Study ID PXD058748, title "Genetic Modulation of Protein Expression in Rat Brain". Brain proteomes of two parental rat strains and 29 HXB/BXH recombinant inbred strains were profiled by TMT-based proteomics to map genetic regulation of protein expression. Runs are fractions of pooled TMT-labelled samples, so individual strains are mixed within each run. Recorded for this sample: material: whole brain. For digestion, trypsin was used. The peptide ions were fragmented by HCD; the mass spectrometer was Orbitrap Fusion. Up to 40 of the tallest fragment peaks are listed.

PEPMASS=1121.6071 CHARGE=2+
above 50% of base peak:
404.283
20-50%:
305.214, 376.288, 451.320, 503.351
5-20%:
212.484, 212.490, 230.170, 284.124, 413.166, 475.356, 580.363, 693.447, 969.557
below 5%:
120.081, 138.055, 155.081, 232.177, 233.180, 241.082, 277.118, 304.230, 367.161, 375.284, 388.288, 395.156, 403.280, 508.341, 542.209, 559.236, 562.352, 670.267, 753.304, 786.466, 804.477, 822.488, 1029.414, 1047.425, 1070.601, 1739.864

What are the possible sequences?
[+304.2071]-VVPGEEEQTFEIEK[+304.2071], high, 99%

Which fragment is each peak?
{"451.320": "y1", "580.363": "y2", "693.447": "y3", "822.488": "y4", "969.557": "y5", "1070.601": "y6", "1739.864": "y12", "404.283": "b1", "503.351": "b2", "786.466": "b5", "562.352": "y2-H2O", "804.477": "y4-H2O", "376.288": "a1", "475.356": "a2", "155.081": "internal PG", "277.118": "internal FE", "284.124": "internal PGE", "413.166": "internal PGEE", "542.209": "internal PGEEE", "670.267": "internal PGEEEQ", "120.081": "imm F", "305.214": "intact tag"}